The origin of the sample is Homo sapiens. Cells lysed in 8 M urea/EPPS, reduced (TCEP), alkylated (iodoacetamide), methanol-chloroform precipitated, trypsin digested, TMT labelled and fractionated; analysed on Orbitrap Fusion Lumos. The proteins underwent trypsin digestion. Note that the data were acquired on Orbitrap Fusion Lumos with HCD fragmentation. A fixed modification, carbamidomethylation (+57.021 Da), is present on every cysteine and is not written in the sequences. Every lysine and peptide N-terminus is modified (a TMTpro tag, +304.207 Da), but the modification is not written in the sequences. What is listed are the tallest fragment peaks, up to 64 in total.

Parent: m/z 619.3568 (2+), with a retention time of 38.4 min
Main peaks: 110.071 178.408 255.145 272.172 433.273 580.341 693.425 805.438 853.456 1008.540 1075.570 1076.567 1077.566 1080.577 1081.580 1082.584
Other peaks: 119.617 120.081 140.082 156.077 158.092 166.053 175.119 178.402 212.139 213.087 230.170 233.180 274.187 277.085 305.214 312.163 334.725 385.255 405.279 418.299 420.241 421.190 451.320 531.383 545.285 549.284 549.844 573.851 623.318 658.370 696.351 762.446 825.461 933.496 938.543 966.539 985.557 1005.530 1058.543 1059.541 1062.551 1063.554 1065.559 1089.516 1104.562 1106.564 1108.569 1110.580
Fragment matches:
175.119  y1 +R
272.172  y2 +P
385.255  y3 +I
545.285  y4 +C
658.370  y5 +L
805.438  y6 +F
433.273  b1 +Q
580.341  b2 +F
693.425  b3 +L
853.456  b4 +C
966.539  b5 +I
158.092  y1-NH3
255.145  y2-NH3
405.279  a1
825.461  a4
938.543  a5
421.190  int(FLC)
120.081  imm F
305.214  whole tag
Shortlist:
1. QFLCIPR: almost certain
Bonds covered: 6 of 6; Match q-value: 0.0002; Taxon: Homo sapiens